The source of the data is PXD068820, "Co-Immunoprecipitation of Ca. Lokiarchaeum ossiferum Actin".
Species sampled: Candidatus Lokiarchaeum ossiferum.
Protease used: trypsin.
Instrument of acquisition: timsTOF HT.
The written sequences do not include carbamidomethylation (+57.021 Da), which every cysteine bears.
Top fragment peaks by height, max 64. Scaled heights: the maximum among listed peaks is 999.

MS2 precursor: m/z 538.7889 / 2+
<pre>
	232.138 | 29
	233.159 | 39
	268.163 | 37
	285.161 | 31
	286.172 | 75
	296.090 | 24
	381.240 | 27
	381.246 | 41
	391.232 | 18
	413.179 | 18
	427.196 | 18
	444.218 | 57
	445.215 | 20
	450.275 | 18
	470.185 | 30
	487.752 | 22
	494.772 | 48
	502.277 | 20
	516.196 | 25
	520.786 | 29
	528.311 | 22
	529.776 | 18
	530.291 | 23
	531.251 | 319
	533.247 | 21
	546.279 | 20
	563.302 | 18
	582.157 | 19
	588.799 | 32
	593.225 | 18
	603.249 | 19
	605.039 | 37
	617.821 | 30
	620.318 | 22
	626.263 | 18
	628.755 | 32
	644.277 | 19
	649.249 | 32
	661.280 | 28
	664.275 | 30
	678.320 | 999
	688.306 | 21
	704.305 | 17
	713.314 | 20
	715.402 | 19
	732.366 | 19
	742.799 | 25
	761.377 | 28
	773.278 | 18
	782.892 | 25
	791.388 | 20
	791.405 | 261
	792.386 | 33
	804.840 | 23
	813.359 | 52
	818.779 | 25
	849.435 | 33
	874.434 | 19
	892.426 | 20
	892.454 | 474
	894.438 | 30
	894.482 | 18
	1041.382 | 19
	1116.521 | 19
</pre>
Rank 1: AITIFSPDGR - 99%
Modifications: none; Chemical formula: C48H77N13O15; Calculated monoisotopic mass: 1075.5662 Da; Matched intensity: 65%; Bond coverage: 6 of 9; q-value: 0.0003; Residues the ladder does not order: A1-I2, P7-D8, G9-R10
Peak labels: {"y2": 232.138, "b3-H2O": 268.163, "b3": 286.172, "b4-H2O": 381.246, "y4-NH3": 427.196, "y4": 444.218, "b5-H2O": 528.311, "precursor-H2O^2+": 529.776, "y5": 531.251, "y6": 678.320, "y7": 791.405, "y8-H2O": 874.434, "y8": 892.454}